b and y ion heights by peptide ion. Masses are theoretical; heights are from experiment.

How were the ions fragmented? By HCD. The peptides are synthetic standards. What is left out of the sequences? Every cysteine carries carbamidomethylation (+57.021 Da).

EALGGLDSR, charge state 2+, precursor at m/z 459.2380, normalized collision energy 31
175.119 28 y1
201.087 30 b2
245.635 2 y4++
262.151 32 y2
302.656 4 y6++
359.198 5 y7++
377.178 10 y3
490.262 7 y4
541.298 1 b6
547.283 33 y5
604.305 100 y6
717.389 26 y7
788.426 4 y8

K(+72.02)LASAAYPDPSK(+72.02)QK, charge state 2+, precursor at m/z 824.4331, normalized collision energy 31
147.113 100 y1
275.171 6 y2
314.207 18 b2
385.245 30 b3
475.287 13 y3
562.320 3 y4
614.351 15 b6
632.314 18 y11++
659.372 63 y5
687.351 26 b12++
724.375 2 y13++
871.452 51 y7
1034.515 3 y8
1105.552 7 y9
1176.589 1 y10
1263.622 56 y11
1334.659 62 y12

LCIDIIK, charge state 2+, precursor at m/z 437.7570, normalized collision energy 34
147.113 37 y1
260.197 45 y2
274.122 57 b2
373.281 24 y3
381.215 3 y6++
387.206 4 b3
488.308 25 y4
502.233 51 b4
601.392 51 y5
615.317 6 b5
761.423 100 y6

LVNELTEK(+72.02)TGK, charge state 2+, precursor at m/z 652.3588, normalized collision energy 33
147.113 7 y1
204.134 10 y2
213.160 32 b2
305.182 22 y3
327.203 15 b3
368.198 1 y6++
424.740 1 y7++
456.245 10 b4
505.298 27 y4
569.329 1 b5
634.341 22 y5
735.388 80 y6
848.472 54 y7
977.515 24 y8
1091.558 100 y9
1190.626 10 y10

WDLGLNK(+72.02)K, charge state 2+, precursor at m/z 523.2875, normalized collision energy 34
147.113 20 y1
302.114 53 b2
347.229 46 y2
415.198 3 b3
461.272 43 y3
574.356 21 y4
631.377 100 y5
699.346 4 b6
744.461 84 y6
859.488 73 y7

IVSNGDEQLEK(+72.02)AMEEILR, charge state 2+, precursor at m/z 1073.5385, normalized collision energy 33
175.119 64 y1
213.160 18 b2
288.203 20 y2
401.287 13 y3
530.330 26 y4
652.350 5 y10++
659.372 21 y5
790.413 48 y6
843.384 10 b8
861.450 76 y7
956.468 6 b9
1061.566 71 y8
1190.609 100 y9
1303.693 67 y10
1431.751 33 y11
1560.794 25 y12
1732.842 17 y14
1933.917 17 y16

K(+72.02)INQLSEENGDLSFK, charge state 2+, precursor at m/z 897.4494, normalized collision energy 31
147.113 22 y1
294.181 21 y2
314.207 70 b2
381.213 33 y3
428.250 38 b3
494.297 37 y4
519.741 1 y9++
556.309 44 b4
609.324 6 y5
666.346 19 y6
669.393 20 b5
756.425 1 b6
780.389 30 y7
797.391 1 y14++
885.468 2 b7
909.431 26 y8
1038.474 23 y9
1125.506 100 y10
1128.553 1 b9
1238.590 54 y11
1300.602 1 b11
1366.649 11 y12
1413.686 2 b12
1480.691 55 y13
1593.776 2 y14

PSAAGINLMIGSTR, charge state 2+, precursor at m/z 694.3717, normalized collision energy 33
175.119 12 y1
185.092 23 b2
256.129 45 b3
276.167 4 y2
327.166 18 b4
363.199 4 y3
384.188 17 b5
420.220 31 y4
497.272 7 b6
533.304 24 y5
611.315 5 b7
664.345 42 y6
724.399 4 b8
777.429 32 y7
855.439 2 b9
891.472 100 y8
1004.556 26 y9
1061.577 96 y10
1132.614 62 y11
1203.651 51 y12
1290.683 57 y13

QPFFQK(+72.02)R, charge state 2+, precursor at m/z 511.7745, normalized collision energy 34
175.119 23 y1
226.119 2 b2
325.685 5 y4++
373.187 1 b3
375.235 31 y2
399.219 2 y5++
447.745 5 y6++
503.294 35 y3
520.255 1 b4
650.362 66 y4
797.430 100 y5
848.430 3 b6
894.483 6 y6

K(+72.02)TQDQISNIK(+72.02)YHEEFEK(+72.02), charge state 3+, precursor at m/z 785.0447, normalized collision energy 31
110.071 18 y1++
219.134 5 y1
273.132 5 b4++
302.171 100 b2
348.177 10 y2
393.703 4 b6++
430.230 18 b3
445.698 4 y6++
495.245 11 y3
527.230 14 y7++
545.257 21 b4
624.288 12 y4
627.288 32 y8++
673.315 10 b5
683.830 7 y9++
740.851 16 y10++
753.330 20 y5
784.367 28 y11++
840.909 21 y12++
865.423 8 b13++
873.431 5 b7
890.389 35 y6
904.939 14 y13++
962.452 8 y14++
987.474 6 b8
1003.479 10 b15++
1026.481 26 y15++
1053.452 37 y7
1077.005 22 y16++
1100.558 8 b9
1253.568 43 y8
1366.652 11 y9
1480.695 7 y10
1567.728 28 y11
1680.812 5 y12